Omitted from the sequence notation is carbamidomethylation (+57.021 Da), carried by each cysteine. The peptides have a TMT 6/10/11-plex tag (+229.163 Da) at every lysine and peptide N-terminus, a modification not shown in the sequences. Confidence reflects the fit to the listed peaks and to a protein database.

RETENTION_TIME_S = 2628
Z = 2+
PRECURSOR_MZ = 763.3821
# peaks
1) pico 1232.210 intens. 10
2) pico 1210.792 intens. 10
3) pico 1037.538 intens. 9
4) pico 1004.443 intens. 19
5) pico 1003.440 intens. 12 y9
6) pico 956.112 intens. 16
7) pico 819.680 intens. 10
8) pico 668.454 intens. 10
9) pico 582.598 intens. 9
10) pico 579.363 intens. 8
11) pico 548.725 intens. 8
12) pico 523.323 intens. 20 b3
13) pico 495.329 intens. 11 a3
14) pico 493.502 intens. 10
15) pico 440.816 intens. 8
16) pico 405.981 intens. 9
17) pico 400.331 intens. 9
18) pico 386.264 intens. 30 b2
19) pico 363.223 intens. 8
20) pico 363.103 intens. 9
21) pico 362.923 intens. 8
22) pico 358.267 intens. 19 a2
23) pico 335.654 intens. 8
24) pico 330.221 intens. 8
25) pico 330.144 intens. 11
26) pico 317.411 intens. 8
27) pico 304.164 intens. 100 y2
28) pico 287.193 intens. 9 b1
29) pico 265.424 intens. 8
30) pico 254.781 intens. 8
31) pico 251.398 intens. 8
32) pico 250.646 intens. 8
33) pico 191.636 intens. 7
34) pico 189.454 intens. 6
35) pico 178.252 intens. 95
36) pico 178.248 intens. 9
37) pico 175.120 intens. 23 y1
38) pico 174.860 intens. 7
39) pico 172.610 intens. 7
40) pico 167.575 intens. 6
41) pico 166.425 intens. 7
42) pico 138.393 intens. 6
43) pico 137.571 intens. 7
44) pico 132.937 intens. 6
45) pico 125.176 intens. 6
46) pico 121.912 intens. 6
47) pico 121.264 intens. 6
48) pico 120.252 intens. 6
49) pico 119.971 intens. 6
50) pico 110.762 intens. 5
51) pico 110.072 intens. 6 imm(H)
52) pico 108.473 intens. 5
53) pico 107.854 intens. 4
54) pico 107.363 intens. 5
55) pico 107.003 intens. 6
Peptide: GVHPETGEADER
Chance of being right: 0.90
Close rivals: none close
PTMs: only the fixed ones; Formula: C60[13C]4H101N18[15N]O24; Error: +8.2 ppm; Bond coverage: 5 of 11; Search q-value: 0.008; From protein: Elongation factor G (fusA, B8G1W3); Residues: 289-300; Organism: Desulfitobacterium hafniense; Neutral mass: 1524.750 Da; Residues the ladder does not order: P4-D10

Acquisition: Source species: Desulfitobacterium hafniense DCB-2. Cleaved with trypsin. The mass spectrometer used was Orbitrap Fusion Lumos, with HCD as the fragmentation method.